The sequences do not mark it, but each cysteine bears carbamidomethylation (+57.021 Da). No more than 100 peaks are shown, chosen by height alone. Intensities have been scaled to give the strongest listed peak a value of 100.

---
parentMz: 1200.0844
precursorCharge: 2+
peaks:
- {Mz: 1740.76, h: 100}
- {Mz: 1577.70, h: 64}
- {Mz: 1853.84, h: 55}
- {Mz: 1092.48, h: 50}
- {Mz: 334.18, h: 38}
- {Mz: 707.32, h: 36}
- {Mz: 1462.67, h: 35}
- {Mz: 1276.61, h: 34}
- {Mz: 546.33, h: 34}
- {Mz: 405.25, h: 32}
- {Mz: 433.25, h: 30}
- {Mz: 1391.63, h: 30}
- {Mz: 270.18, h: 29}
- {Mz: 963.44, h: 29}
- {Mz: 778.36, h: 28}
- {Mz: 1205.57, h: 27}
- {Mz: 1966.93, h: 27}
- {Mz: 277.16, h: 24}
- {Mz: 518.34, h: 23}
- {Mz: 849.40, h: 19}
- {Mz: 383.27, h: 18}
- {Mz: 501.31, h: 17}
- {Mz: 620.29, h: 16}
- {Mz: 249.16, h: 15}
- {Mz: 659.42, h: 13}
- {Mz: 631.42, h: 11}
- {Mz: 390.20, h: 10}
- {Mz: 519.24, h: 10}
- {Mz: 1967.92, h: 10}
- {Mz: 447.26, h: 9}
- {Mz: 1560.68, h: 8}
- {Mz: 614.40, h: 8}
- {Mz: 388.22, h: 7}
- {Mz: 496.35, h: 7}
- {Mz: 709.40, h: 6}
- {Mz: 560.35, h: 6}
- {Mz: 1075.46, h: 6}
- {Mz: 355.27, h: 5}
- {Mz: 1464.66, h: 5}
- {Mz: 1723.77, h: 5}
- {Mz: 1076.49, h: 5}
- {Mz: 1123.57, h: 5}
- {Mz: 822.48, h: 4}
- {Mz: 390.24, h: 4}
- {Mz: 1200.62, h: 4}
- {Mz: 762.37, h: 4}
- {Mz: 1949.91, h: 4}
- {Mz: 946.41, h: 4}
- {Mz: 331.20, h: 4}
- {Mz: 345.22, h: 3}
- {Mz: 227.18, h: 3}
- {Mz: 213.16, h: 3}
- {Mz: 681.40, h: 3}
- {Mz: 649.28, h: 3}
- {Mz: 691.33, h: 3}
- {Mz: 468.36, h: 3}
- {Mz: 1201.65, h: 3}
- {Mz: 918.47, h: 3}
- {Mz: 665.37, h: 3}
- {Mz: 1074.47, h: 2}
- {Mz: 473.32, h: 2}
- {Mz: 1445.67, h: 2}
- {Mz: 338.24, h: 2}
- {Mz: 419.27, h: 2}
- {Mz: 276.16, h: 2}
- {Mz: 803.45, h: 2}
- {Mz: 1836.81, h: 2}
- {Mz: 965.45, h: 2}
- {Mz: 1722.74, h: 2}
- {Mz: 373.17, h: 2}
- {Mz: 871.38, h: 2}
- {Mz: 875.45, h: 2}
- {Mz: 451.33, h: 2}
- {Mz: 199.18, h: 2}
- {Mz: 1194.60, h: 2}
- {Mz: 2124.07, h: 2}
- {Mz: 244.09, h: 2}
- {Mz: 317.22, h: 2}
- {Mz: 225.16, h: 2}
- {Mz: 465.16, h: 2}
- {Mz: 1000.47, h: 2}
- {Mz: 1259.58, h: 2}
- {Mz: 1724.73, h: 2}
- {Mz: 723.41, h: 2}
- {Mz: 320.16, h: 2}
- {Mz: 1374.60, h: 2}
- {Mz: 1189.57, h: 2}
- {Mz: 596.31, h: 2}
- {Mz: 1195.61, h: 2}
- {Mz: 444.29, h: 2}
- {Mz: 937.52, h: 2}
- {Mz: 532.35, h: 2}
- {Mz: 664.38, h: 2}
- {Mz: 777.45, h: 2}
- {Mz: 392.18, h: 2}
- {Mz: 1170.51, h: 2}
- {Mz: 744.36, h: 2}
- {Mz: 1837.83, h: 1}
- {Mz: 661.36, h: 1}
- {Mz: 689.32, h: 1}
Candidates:
- YLGVLLYDADAIENAASTENEK 99%
Elemental formula: C105H163N25O39
Theoretical neutral mass: 2398.1540 Da
Protein: nitrate reductase (quinone) (narH, A0A427KG92)
Location: 268-289
Organism: Enterobacter cloacae
Precursor neutral mass: 2398.154 Da
Order taken from the database: Y1-L2, E21-K22
Annotation:
276.16 y2
390.20 y3
519.24 y4
620.29 y5
707.32 y6
778.36 y7
849.40 y8
963.44 y9
1092.48 y10
1205.57 y11
1276.61 y12
1391.63 y13
1462.67 y14
1577.70 y15
1740.76 y16
1853.84 y17
1966.93 y18
277.16 b2
334.18 b3
433.25 b4
546.33 b5
659.42 b6
822.48 b7
1123.57 b10
373.17 y3-NH3
946.41 y9-NH3
1074.47 y10-H2O
1075.46 y10-NH3
1259.58 y12-NH3
1374.60 y13-NH3
1560.68 y15-NH3
1722.74 y16-H2O
1836.81 y17-NH3
1949.91 y18-NH3
249.16 a2
405.25 a4
518.34 a5
631.42 a6
199.18 int. LL-CO
213.16 int. VL
227.18 int. LL
244.09 int. EN
270.18 int. LGV
383.27 int. LGVL
390.24 int. LLY
392.18 int. LYD
465.16 int. YDAD
1967.92 y18 isotope

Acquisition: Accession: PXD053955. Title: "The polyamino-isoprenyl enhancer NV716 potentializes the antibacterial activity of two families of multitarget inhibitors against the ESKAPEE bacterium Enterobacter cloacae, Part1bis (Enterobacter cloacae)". Sample source (organism): Enterobacter cloacae. Experimental condition: strain: ATCC 23355; material: cell lysate; extract: streptavidin enrichment of click-labelled proteins. The proteins were cleaved with trypsin. Mass spectrometer used: Q Exactive Plus. Charge deconvolution was applied to those fragments whose charge was readable.